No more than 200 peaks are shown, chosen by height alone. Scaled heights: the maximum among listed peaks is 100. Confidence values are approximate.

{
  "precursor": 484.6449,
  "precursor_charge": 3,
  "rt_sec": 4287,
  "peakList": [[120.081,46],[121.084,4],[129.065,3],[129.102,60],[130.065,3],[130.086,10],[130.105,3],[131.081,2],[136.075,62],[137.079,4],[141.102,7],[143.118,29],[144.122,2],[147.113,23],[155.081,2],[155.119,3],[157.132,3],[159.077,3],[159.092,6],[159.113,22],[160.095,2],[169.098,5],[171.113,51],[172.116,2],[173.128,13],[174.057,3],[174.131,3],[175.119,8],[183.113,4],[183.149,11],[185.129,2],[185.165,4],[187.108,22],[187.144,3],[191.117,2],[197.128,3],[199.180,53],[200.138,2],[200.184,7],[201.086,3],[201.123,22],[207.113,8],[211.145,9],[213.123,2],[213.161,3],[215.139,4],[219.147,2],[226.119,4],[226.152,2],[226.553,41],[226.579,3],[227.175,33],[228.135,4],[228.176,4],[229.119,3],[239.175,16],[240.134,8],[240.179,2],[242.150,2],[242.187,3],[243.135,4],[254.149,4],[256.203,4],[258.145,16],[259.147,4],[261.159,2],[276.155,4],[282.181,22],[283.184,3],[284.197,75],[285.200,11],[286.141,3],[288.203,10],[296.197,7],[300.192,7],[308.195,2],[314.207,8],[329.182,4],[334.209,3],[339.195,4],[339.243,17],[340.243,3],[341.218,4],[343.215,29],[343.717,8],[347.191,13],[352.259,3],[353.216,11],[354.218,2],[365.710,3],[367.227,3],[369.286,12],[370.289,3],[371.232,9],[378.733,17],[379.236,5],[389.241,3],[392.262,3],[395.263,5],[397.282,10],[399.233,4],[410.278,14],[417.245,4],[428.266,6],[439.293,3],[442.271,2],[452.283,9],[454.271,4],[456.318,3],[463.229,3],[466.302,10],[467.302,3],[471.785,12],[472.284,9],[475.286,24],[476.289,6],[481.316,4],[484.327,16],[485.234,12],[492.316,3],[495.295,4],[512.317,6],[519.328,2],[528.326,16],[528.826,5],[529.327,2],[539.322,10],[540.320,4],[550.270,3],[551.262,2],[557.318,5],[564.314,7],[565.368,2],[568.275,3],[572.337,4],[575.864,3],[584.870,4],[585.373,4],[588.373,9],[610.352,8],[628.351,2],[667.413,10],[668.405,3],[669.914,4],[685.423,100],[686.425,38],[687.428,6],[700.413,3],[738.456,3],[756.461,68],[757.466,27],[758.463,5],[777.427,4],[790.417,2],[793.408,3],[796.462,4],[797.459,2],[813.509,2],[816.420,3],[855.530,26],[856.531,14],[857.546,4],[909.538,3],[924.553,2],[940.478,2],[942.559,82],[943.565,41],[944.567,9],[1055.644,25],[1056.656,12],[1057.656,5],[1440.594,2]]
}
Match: LGLLLSVAPIKAEK
Estimated probability: 0.99
Modified residues: none
Monoisotopic mass: 1450.9123 Da
Precursor mass error: +0.4 ppm
Share of listed intensity explained: 71%
Bond coverage: 13 of 13
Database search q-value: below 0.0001
Protein match: Alcohol dehydrogenase, class IV (Ferpe_1767, H9UE77)
Residues: 375-388
Neutral mass: 1450.913 Da
Peptide ends: one end was not made by the enzyme
Residues whose order the peaks leave open: none
Identified fragments: y1 (147.113) | y2 (276.155) | y3 (347.191) | y4 (475.286) | y5 (588.373) | y6 (685.423) | y6^2+ (343.215) | y7 (756.461) | y7^2+ (378.733) | y8 (855.530) | y8^2+ (428.266) | y9 (942.559) | y9^2+ (471.785) | y10 (1055.644) | y10^2+ (528.326) | y11^2+ (584.870) | y13^2+ (669.914) | b2 (171.113) | b3 (284.197) | b4 (397.282) | y1-H2O (129.102) | y1-NH3 (130.086) | y2-H2O (258.145) | y3-H2O (329.182) | y6-H2O (667.413) | y6-NH3 (668.405) | y6-H2O^2+ (334.209) | y7-H2O (738.456) | y9-H2O (924.553) | y11-H2O^2+ (575.864) | a2 (143.118) | a3 (256.203) | a4 (369.286) | internal AP-CO (141.102) | internal SV-CO (159.113) | internal AP (169.098) | internal LS-CO (173.128) | internal LS-H2O (183.113) | internal PI-CO (183.149) | internal SV (187.108) | internal LL-CO (199.180) | internal KA (200.138) | internal AE (201.086) | internal LS (201.123) | internal PI (211.145) | internal LL (227.175) | internal IK (242.187) | internal API (282.181) | internal LLS-H2O (296.197) | internal LSV (300.192) | internal LLS (314.207) | internal APIK (410.278) | internal PIKAE (539.322) | y1-H2O iso1 (130.105) | a2 iso1 (144.122) | b2 iso1 (172.116) | internal LS-CO iso1 (174.131) | internal LL-CO iso1 (200.184) | internal LL iso1 (228.176) | y2-H2O iso1 (259.147) | internal API iso1 (283.184) | b3 iso1 (285.200) | y6^2+ iso1 (343.717) | a4 iso1 (370.289) | y7^2+ iso1 (379.236) | y9^2+ iso1 (472.284) | y4 iso1 (476.289) | y10^2+ iso1 (528.826) | y10^2+ iso2 (529.327) | internal PIKAE iso1 (540.320) | y11^2+ iso1 (585.373) | y6 iso1 (686.425) | y6 iso2 (687.428) | y7 iso1 (757.466) | y7 iso2 (758.463) | y8 iso1 (856.531) | y9 iso1 (943.565) | y9 iso2 (944.567) | y10 iso1 (1056.656) | y10 iso2 (1057.656)

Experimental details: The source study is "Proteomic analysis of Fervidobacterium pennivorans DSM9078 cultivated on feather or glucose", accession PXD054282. The origin of the sample is Fervidobacterium pennivorans DSM 9078. Proteins were extracted by bead-beating, briefly run into SDS-PAGE as a single band, alkylated and digested with trypsin. Peptides were analysed on an Orbitrap Exploris 480 in data-dependent mode and quantified by spectral counting. Experimental condition: strain: DSM 9078; genome: CP003260. Protease used: trypsin. MS used: Orbitrap Exploris 480.